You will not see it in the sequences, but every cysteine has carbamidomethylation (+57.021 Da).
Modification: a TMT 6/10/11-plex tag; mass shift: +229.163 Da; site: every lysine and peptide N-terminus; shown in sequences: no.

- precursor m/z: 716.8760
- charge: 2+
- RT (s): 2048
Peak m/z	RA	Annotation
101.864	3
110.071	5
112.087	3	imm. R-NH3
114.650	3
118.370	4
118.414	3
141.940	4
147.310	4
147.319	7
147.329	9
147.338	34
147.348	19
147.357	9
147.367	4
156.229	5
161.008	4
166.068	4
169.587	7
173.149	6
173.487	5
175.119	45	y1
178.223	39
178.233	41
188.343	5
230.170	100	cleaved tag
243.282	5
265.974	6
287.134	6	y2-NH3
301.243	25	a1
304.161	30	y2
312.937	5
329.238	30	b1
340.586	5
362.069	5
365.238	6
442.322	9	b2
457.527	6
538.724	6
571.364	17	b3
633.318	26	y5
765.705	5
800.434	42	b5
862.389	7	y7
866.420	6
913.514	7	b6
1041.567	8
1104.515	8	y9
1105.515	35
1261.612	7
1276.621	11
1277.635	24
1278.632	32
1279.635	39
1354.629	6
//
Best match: VLENDLSEER, 99%
Elemental formula: C57[13C]4H102N15[15N]O23; Calculated mass: 1431.7408 Da; Mass error: -2.4 ppm; Explained intensity: 45%; Bonds covered: 7 of 9; Source protein: Coiled-coil domain containing 30 (Ccdc30, A0A8I6AKX9); Precursor neutral mass: 1431.737 Da; Stretches of unproven order: N4-D5, S7-E8

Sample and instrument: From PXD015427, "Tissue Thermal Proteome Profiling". Sample source (organism): Rattus norvegicus. Proteolysis: trypsin. Instrument used: Q Exactive. Fragmentation used: HCD.